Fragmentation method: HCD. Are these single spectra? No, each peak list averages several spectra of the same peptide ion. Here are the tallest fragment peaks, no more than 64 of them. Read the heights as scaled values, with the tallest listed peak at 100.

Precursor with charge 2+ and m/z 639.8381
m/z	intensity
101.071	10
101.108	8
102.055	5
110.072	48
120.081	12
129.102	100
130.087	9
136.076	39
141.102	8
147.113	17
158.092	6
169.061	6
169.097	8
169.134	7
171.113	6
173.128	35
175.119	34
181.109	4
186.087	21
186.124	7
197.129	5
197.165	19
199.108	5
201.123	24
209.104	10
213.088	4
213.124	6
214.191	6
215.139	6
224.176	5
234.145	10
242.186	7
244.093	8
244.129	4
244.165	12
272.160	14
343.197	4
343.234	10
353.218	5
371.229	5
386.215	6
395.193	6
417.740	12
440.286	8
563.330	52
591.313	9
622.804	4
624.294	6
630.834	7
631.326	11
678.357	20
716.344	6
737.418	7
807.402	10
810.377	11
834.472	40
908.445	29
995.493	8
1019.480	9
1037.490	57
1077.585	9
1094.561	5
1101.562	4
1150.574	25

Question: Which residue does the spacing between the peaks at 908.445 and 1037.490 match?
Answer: The observed gap, 129.045, agrees with the residue mass of glutamate (E), 129.043.

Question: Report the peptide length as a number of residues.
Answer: It contains 10 residues.

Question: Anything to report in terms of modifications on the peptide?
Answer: Yes, this peptide carries deamidation on N6.

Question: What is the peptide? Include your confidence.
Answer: KIETEN(+0.98)QFLR
Probability correct: 0.99

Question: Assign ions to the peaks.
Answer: 175.119: y1 +R, 563.330: y4 +QFL, 678.357: y5 +N(+0.98), 807.402: y6 +E, 908.445: y7 +T, 1037.490: y8 +E, 1150.574: y9 +I, 242.186: b2 +KI, 371.229: b3 +E, 716.344: b6 +TEN(+0.98), 158.092: y1-NH3, 1019.480: y8-H2O, 224.176: b2-H2O, 353.218: b3-H2O, 101.108: a1, 214.191: a2, 343.234: a3, 630.834: parent-H2O++, 631.326: parent-NH3++, 101.071: Q immonium, 102.055: E immonium, 120.081: F immonium

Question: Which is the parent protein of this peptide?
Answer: Homoserine O-succinyltransferase (metAS, P07623), residues 47 to 56.

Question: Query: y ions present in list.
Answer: y1, y4, y5, y6, y7, y8 and y9.

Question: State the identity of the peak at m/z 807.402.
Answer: m/z 807.402 corresponds to y6, i.e. the last 6 residues (ENQFLR), charge 1+.

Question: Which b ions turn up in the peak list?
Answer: b2, b3 and b6.